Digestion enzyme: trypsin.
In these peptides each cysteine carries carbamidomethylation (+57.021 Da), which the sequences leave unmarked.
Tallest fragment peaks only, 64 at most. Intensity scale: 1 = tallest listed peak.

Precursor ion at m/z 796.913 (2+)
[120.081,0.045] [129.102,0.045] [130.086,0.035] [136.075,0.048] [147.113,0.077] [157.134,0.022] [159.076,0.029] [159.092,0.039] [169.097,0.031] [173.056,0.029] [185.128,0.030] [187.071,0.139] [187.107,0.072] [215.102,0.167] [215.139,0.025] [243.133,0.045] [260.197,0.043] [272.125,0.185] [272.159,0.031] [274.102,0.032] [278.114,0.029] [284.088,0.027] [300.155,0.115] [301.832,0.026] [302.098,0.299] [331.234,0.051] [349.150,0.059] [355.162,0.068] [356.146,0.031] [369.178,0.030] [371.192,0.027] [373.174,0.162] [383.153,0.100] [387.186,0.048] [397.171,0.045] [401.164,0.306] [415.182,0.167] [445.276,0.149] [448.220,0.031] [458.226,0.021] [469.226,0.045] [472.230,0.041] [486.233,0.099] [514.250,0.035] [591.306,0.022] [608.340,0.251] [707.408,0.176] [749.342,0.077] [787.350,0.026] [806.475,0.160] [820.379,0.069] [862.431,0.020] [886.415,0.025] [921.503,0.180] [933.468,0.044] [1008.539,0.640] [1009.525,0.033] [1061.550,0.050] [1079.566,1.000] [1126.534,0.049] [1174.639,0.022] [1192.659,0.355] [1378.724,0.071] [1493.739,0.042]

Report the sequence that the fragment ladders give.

From precursor m/z 796.913 and charge 2+, the neutral mass comes to 1591.811 Da.

y series, read from the C-terminus, beginning at water plus a proton (19.018):
y1 147.113: +128.095 = K
y2 260.197: +113.084 = L/I
y3 331.234: +71.037 = A
y4 445.276: +114.042 = N
y5 608.340: +163.064 = Y
y6 707.408: +99.068 = V
y7 806.475: +99.067 = V
y8 921.503: +115.028 = D
y9 1008.539: +87.036 = S
y10 1079.566: +71.027 = A
y11 1192.659: +113.093 = L/I
y? 1378.724: +186.065 = a gap, perhaps W, or A + D, or E + G
y? 1493.739: +115.015 = D
Remainder from the last y ion to MH+: 99.08 = V

We read the b series from the N-terminus, starting from a proton (1.007):
b2 215.102: +214.095 = a gap, perhaps D + V
b3 272.125: +57.023 = G
b4 401.164: +129.039 = E
b5 514.250: +113.086 = L/I
b? 787.350: +273.100 = a gap, perhaps C(+57.02) + L/I, or S + W
b? 886.415: +99.065 = V

We match the spectrum to VDGEIASDVVYNAIK, calculated mass 1591.809 Da. The ladders do not distinguish L from I.

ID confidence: near certain
Interpreted peaks: 129.102 y1-H2O | 130.086 y1-NH3 | 136.075 Y immonium | 147.113 y1 | 157.134 internal IA-CO | 159.076 internal AS | 173.056 internal DG | 185.128 internal IA | 187.071 internal GE | 187.107 a2 | 215.102 b2 | 215.139 internal EI-CO | 243.133 internal EI | 260.197 y2 | 272.125 b3 | 272.159 internal IAS | 274.102 internal ASD | 278.114 internal YN | 284.088 internal DGE-H2O | 300.155 internal GEI | 302.098 internal DGE | 331.234 y3 | 349.150 internal YNA | 371.192 internal GEIA | 373.174 a4 | 383.153 b4-H2O | 387.186 internal IASD | 401.164 b4 | 415.182 internal DGEI | 445.276 y4 | 448.220 internal VYNA | 514.250 b5 | 591.306 y5-NH3 | 608.340 y5 | 707.408 y6 | 787.350 b8 | 806.475 y7 | 886.415 b9 | 921.503 y8 | 1008.539 y9 | 1061.550 y10-H2O | 1079.566 y10 | 1174.639 y11-H2O | 1192.659 y11 | 1378.724 y13 | 1493.739 y14